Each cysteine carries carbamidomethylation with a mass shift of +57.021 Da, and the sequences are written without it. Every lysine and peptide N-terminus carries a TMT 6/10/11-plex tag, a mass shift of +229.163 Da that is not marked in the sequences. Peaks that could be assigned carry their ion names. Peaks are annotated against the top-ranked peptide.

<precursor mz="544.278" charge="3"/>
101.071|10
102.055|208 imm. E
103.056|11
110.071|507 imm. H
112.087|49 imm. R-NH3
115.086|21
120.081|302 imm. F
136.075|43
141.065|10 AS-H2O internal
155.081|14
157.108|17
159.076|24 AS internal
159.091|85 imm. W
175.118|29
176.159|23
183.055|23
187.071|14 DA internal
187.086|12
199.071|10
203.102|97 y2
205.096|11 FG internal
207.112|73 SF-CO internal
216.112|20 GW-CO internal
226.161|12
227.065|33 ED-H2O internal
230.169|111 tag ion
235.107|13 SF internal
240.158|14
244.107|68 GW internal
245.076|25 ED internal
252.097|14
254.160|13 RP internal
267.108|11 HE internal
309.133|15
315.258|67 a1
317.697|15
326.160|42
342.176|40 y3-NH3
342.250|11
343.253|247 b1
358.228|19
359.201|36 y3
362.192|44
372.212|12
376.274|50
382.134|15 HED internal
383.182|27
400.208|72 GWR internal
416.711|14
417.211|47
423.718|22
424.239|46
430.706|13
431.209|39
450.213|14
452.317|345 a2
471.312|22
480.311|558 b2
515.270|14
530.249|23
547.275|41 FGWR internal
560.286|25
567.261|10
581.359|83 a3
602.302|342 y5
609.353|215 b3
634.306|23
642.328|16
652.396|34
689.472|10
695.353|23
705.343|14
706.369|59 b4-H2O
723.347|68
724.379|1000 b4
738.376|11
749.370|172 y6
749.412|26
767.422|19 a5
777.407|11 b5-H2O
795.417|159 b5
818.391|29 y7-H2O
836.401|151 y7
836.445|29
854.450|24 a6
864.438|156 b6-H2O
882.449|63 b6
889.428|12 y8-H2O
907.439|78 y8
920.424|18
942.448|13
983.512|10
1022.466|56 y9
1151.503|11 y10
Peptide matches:
  LHEDASFGWRPS - 99%
PTMs: only the fixed ones
Intensity explained: 84%
Protein's organism: Nematostella vectensis
Peptide ends: one end was not made by the enzyme
Residues the ladder does not order: G8-W9, P11-S12

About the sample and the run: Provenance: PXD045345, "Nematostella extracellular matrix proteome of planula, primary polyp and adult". Sampled organism(s): Nematostella vectensis. Digested with trypsin. Data acquired on Q Exactive.